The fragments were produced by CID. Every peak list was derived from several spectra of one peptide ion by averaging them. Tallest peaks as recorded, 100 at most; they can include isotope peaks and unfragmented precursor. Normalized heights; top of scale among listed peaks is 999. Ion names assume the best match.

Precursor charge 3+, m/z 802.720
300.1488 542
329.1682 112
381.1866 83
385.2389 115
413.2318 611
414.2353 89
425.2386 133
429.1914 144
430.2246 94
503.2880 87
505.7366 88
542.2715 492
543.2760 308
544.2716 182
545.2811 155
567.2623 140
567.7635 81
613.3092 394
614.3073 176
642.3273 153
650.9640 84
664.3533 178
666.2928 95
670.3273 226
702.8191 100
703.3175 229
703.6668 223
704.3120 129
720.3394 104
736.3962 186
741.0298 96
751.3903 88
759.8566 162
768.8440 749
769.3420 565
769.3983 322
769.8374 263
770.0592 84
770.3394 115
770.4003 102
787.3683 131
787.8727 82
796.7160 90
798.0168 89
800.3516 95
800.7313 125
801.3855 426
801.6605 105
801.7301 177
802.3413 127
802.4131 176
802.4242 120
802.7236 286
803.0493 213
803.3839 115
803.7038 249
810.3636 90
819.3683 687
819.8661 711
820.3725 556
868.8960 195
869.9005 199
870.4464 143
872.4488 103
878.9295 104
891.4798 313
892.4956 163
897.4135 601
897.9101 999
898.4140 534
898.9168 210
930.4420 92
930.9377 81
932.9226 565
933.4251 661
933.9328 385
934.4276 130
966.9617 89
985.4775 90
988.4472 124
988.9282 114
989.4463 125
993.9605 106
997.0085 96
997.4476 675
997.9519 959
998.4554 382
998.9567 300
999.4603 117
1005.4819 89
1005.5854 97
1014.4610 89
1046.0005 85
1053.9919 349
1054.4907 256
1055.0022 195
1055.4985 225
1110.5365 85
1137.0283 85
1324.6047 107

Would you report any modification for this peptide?
Yes (deamidation on N12).

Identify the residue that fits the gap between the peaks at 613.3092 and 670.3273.
It works out to 57.0181, which fits glycine (G) (residue mass 57.0215).

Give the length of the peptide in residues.
The peptide has 23 residues.

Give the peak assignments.
300.1488 (b3); 385.2389 (a4); 413.2318 (b4); 414.2353 (b4 isotope); 542.2715 (b5); 543.2760 (b5 isotope); 544.2716 (b5 2nd isotope); 613.3092 (b6); 614.3073 (b6 isotope); 670.3273 (b7); 751.3903 (b8-H2O); 759.8566 (y14-H2O++); 768.8440 (y14++); 769.3420 (y14++ isotope); 769.3983 (b8); 769.8374 (y14++ 2nd isotope); 770.3394 (y14++ 3rd isotope); 796.7160 (precursor-H2O+++); 810.3636 (y15-H2O++); 819.3683 (y15++); 819.8661 (y15++ isotope); 820.3725 (y15++ 2nd isotope); 868.8960 (y16++); 870.4464 (b9); 897.4135 (y17++); 897.9101 (y17++ isotope); 898.4140 (y17++ 2nd isotope); 898.9168 (y17++ 3rd isotope); 932.9226 (y18++); 933.4251 (y18++ isotope); 933.9328 (y18++ 2nd isotope); 934.4276 (y18++ 3rd isotope); 988.4472 (y9-NH3); 988.9282 (y19-NH3++); 989.4463 (y19-NH3++ isotope); 997.4476 (y19++); 997.9519 (y19++ isotope); 998.4554 (y19++ 2nd isotope); 998.9567 (y19++ 3rd isotope); 1005.4819 (y9); 1053.9919 (y20++); 1054.4907 (y20++ isotope); 1055.0022 (y20++ 2nd isotope); 1055.4985 (y20++ 3rd isotope); 1110.5365 (y21++); 1137.0283 (y22-H2O++); 1324.6047 (y12)

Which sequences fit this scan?
#1 DALLEAGVTPDN(+0.98)GFTFDHVTGTK, 0.99